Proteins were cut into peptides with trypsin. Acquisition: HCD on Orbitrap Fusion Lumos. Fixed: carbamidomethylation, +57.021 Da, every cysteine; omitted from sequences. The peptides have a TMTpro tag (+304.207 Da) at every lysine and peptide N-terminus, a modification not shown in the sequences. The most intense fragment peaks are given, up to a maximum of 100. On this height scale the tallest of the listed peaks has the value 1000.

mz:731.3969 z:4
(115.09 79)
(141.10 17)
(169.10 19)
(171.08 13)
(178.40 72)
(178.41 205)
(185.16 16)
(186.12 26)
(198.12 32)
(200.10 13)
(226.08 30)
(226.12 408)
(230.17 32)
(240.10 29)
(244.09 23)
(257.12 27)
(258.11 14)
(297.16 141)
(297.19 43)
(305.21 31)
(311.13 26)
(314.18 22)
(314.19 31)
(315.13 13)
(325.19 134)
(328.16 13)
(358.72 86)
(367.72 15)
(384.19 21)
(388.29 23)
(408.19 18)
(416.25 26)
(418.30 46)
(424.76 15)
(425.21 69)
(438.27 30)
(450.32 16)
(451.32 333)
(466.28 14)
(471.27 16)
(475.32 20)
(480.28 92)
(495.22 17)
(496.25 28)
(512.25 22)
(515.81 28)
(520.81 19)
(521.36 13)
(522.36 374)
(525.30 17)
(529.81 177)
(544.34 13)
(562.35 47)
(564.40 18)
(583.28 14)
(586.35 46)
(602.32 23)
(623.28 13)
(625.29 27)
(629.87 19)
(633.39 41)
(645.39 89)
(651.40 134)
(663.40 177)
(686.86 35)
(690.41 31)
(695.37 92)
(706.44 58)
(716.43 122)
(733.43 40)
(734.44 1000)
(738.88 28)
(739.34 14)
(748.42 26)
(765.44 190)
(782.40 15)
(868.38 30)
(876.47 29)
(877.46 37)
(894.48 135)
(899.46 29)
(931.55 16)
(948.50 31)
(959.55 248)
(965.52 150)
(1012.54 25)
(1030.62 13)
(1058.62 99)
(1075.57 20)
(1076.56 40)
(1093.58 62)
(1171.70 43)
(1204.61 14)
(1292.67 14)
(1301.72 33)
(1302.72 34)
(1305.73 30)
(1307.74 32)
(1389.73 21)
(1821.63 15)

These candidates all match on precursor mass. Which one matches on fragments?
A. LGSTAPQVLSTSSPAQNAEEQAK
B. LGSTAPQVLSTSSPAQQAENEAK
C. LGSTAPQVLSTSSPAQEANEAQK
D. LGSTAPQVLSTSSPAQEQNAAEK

Best fit: B
Looking at matched b and y ions, we get 16 for A, 20 for B, 15 for C and 16 for D.

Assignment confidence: 99%
Ion assignments: 734.44 b5 | 226.12 int PQ | 522.36 y2 | 451.32 y1 | 959.55 b7 | 765.44 y4 | 663.40 b4 | 965.52 y6 | 297.16 int APQ | 894.48 y5 | 325.19 int PQV | 651.40 y3 | 716.43 b5-H2O | 1058.62 b8 | 695.37 y10++ | 645.39 b4-H2O | 425.21 int PAQQ | 1093.58 y7 | 706.44 a5 | 562.35 b3 | 418.30 b1 | 1171.70 b9 | 633.39 y3-H2O | 1076.56 y7-NH3 | 877.46 y5-NH3 | 686.86 y10-NH3++ | 198.12 int PQ-CO | 948.50 y6-NH3 | 305.21 whole tag | 438.27 int PQVL | 226.08 int EN-H2O | 876.47 y5-H2O | 738.88 y11++ | 496.25 int PAQQA | 257.12 int QQ | 625.29 int PAQQAE | 748.42 y4-NH3 | 244.09 int EN | 602.32 y8-H2O++ | 1389.73 y10 | 384.19 int SPAQ | 475.32 b2 | 1075.57 y7-H2O | 169.10 int AP | 525.30 int PQVLS | 141.10 int AP-CO | 931.55 a7 | 782.40 y12++ | 1204.61 y8-NH3 | 1292.67 y9 | 315.13 int AEN | 1030.62 a8 | 200.10 int AQ | 544.34 b3-H2O | 328.16 int AQQ